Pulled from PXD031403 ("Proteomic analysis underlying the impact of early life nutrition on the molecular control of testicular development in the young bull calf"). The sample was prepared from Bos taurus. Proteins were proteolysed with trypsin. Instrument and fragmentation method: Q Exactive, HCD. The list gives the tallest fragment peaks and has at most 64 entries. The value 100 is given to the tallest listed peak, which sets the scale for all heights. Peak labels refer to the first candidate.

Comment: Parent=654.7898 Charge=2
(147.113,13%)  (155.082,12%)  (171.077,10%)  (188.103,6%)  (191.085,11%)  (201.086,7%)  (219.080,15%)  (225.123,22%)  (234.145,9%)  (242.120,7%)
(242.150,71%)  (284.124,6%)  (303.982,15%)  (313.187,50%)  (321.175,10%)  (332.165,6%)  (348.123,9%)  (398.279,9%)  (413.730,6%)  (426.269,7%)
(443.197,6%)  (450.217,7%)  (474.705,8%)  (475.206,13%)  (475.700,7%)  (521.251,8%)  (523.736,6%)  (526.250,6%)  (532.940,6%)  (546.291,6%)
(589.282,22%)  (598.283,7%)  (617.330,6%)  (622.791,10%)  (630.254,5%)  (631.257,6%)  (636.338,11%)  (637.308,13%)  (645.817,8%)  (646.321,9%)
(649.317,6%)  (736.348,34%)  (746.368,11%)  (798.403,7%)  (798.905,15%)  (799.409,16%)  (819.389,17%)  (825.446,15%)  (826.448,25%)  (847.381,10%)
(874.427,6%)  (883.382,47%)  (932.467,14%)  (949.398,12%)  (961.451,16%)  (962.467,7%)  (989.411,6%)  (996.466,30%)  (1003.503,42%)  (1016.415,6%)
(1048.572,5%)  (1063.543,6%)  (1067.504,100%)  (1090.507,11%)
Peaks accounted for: y4 at 546.291, y5 +A at 617.330, y6 +E at 746.368, y7 +Q at 874.427, y8 +S at 961.451, y9 +E at 1090.507, b2 +M[+15.9949]A at 219.080, b3 +E at 348.123, b2-CH4SO at 155.082, b3-CH4SO at 284.124, a2 at 191.085, precursor-CH4SO++ at 622.791
Candidate: M[+15.9949]AESQEAELER (very likely)
Modifications: oxidation on M1 | Molecular formula: C51H85N15O23S | Calculated mass: 1307.5663 Da | Bond coverage: 6 of 10 | Protein: A-kinase anchoring protein 9 (AKAP9, A0A3Q1MK49) | Location: 767-777 | Neutral mass: 1307.565 Da | Stretches of unproven order: M1-A2, E8-R11
Further peaks fit a co-eluting peptide: IQAIM[+15.9949]SQAESSK (2+, m/z 654.83): y1 at 147.113, y2 at 234.145, b2 at 242.150, b3 at 313.187, y3 at 321.175, b4 at 426.269, y4 at 450.217, y6 at 649.317, y7 at 736.348, y8 at 883.382, y9 at 996.466, y10 at 1067.504